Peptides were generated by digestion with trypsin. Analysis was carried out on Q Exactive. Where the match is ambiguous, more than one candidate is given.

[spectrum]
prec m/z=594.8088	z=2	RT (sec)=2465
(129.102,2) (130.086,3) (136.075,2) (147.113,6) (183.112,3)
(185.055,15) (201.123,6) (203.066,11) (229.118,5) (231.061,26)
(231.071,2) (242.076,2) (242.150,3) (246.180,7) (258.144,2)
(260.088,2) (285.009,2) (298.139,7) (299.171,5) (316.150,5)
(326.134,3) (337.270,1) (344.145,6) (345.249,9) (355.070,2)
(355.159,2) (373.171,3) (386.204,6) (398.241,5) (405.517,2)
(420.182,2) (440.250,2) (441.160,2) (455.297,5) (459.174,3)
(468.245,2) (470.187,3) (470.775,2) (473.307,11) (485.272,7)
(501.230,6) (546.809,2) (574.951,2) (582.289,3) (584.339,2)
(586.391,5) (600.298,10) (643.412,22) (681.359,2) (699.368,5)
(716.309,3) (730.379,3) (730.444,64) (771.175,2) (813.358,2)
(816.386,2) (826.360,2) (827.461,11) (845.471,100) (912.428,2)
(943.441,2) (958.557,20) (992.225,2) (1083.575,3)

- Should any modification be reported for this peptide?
  No modifications to list.

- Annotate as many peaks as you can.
  y_1 at 147.113, y_2 at 246.180, y_3 at 345.249, y_4 at 473.307, y_5 at 586.391, y_6 at 643.412, y_7 at 730.444, y_8 at 845.471, y_9 at 958.557, b_2 at 231.061, b_3 at 344.145, b_4 at 459.174, b_7 at 716.309, b_9 at 943.441, y_1-H2O at 129.102, y_1-NH3 at 130.086, y_4-H2O at 455.297, y_8-H2O at 827.461, y_9-H2O++ at 470.775, b_3-H2O at 326.134, b_4-H2O at 441.160, b_8-H2O at 826.360, a_2 at 203.066, a_3 at 316.150, int. DL-CO at 201.123, int. DL at 229.118, int. DSG-H2O at 242.076, int. IQ at 242.150, int. SGI at 258.144, int. DSG at 260.088, int. GIQ at 299.171, int. LDSG at 373.171, int. SGIQ at 386.204, int. GIQV at 398.241

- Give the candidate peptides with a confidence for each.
  DDLDSGIQVVK
Posterior probability: 99%
Could also be: none close

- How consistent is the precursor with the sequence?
  The expected m/z is 594.8090, making the error -0.3 ppm.

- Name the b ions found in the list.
  b2, b3, b4, b7 and b9.

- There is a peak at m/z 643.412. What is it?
  You are looking at y_6 at m/z 643.412, which corresponds to the last 6 residues (GIQVVK), charge 1+.

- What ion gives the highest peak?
  That peak, m/z 845.471, is y_8: the last 8 residues (DSGIQVVK), charge 1+.